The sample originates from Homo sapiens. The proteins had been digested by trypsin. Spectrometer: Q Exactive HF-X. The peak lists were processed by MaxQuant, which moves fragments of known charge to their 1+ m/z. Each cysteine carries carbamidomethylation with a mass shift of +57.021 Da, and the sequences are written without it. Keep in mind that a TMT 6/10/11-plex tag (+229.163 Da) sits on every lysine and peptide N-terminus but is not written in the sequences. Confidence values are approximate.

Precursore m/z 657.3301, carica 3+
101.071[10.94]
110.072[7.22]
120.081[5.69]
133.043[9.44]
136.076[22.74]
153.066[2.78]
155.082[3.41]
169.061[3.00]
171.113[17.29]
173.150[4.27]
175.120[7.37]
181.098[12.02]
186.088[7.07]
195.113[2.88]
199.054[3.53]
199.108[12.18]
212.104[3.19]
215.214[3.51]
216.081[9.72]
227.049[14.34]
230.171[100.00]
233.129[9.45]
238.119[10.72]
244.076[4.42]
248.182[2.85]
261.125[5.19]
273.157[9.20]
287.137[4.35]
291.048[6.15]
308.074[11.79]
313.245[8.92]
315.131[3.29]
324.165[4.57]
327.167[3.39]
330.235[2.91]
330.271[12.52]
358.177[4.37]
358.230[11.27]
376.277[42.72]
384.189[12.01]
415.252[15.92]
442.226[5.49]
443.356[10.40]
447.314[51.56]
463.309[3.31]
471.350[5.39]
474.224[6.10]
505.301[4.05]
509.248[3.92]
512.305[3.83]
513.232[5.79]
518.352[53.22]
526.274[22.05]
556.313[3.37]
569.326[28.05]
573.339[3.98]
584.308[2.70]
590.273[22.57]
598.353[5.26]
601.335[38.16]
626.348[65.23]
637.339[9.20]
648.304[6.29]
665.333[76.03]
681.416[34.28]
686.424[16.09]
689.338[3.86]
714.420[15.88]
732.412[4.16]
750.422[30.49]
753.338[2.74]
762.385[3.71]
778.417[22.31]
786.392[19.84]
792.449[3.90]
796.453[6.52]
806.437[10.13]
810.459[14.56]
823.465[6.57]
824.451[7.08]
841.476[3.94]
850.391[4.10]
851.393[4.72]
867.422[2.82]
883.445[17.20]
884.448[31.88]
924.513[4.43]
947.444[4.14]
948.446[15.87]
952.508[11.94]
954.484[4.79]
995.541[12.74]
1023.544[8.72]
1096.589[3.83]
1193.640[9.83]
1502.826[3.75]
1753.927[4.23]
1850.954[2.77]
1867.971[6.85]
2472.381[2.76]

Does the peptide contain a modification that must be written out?
Yes. Modification(s): oxidation on M15.

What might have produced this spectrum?
QGPGGPTQAPPYPGM[Oxidation]NR [0.99]

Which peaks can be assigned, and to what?
  175.12 y1
  590.27 y5
  753.34 y6
  850.39 y7
  947.44 y8
  474.22 y8 2+
  358.23 b1
  415.25 b2
  512.31 b3
  569.33 b4
  626.35 b5
  824.45 b7
  952.51 b8
  1023.54 b9
  526.27 y5-CH4SO
  689.34 y6-CH4SO
  786.39 y7-CH4SO
  883.45 y8-CH4SO
  442.23 y8-CH4SO 2+
  954.48 y9-CH4SO
  806.44 b7-H2O
  330.24 a1
  598.35 a5
  796.45 a7
  924.51 a8
  101.07 Q immonium
  136.08 Y immonium
  230.17 tag ion

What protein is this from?
AT-rich interactive domain-containing protein 1B (ARID1B, Q8NFD5), residues 1549 to 1565.

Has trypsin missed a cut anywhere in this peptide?
Zero missed sites.

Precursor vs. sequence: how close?
Referenced to the computed m/z of 657.3299, the error is +0.3 ppm.

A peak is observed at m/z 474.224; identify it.
m/z 474.224 corresponds to y8 2+, i.e. the last 8 residues (PPYPGMNR), charge 2+.